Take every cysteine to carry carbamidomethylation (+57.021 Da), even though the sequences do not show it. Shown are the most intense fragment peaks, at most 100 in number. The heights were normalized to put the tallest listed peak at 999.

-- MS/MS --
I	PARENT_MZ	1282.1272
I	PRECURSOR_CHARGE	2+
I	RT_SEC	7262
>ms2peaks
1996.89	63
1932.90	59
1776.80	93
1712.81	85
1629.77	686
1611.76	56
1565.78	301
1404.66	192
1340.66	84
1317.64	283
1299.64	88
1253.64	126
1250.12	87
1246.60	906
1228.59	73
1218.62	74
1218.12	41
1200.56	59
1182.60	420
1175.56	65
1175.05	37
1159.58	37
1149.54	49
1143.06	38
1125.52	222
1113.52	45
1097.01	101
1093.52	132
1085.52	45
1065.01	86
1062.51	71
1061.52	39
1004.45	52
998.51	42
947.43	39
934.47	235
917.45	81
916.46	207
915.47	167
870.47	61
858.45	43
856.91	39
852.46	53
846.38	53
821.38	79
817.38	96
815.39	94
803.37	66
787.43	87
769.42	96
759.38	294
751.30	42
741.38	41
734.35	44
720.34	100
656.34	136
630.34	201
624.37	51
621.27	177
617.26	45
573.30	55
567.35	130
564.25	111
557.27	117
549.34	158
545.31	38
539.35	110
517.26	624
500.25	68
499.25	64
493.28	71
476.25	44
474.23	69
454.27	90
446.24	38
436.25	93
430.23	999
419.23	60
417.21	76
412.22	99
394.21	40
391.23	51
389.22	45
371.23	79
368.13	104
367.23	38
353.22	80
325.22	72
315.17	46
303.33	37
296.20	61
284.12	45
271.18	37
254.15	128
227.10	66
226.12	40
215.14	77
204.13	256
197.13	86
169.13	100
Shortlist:
1. ITVGPVGYM[Oxidation]PQSAPSM[Oxidation]GVELSPEGK - secure
Modifications: oxidation on M9 and oxidation on M16 | Calculated mass: 2562.2346 Da | Error: +2.1 ppm | Share of listed intensity explained: 71% | Backbone bonds with an ion: 18 of 24 | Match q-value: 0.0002 | Stretches of unproven order: I1-T2, P5-V6, P10-Q11, S12-A13, P22-E23, G24-K25
Identified fragments:
- 197.13: b2-H2O
- 204.13: y2
- 215.14: b2
- 226.12: int(PQ)
- 227.10: int(PE)
- 254.15: int(VGP)
- 284.12: int(PEG)
- 296.20: b3-H2O
- 315.17: y3-H2O
- 353.22: b4-H2O
- 368.13: int(GYM[Oxidation])
- 371.23: b4
- 412.22: y4-H2O
- 417.21: int(PVGY)
- 430.23: y4
- 499.25: y5-H2O
- 517.26: y5
- 539.35: a6
- 549.34: b6-H2O
- 564.25: int(PVGYM[Oxidation])
- 567.35: b6
- 617.26: int(PSM[Oxidation]GVE)
- 624.37: b7
- 630.34: y6
- 741.38: y7-H2O
- 759.38: y7
- 769.42: b8-H2O
- 787.43: b8
- 815.39: y16++
- 858.45: y8
- 870.47: b9-CH4SO
- 915.47: y9
- 916.46: b9-H2O
- 934.47: b9
- 998.51: y10-CH4SO
- 1062.51: y10
- 1065.01: y21-CH4SO++
- 1093.52: y22-CH4SO++
- 1097.01: y21++
- 1125.52: y22++
- 1143.06: y23-CH4SO++
- 1149.54: y11
- 1159.58: b11
- 1175.05: y23++
- 1175.56: y23++ iso1
- 1182.60: y12-CH4SO
- 1250.12: parent-CH4SO++
- 1253.64: y13-CH4SO
- 1299.64: b13-H2O
- 1317.64: b13
- 1340.66: y14-CH4SO
- 1404.66: y14
- 1565.78: y16-CH4SO
- 1611.76: y16-H2O
- 1629.77: y16
- 1712.81: y17-CH4SO
- 1776.80: y17
- 1932.90: y19-CH4SO
- 1996.89: y19

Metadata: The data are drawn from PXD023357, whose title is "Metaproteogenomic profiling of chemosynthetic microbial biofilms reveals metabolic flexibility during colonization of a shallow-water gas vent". Recorded for this sample: organism: microbial mat metagenome (Epsilon- and Gammaproteobacteria); material: filamentous microbial biofilm; setting: shallow-water marine gas vent, about 3 m depth; extract: total protein, Laemmli buffer and urea, in-gel trypsin digest; method: label-free nanoLC-MS/MS, C18, Q Exactive HF, data-dependent acquisition. Proteins were proteolysed with trypsin.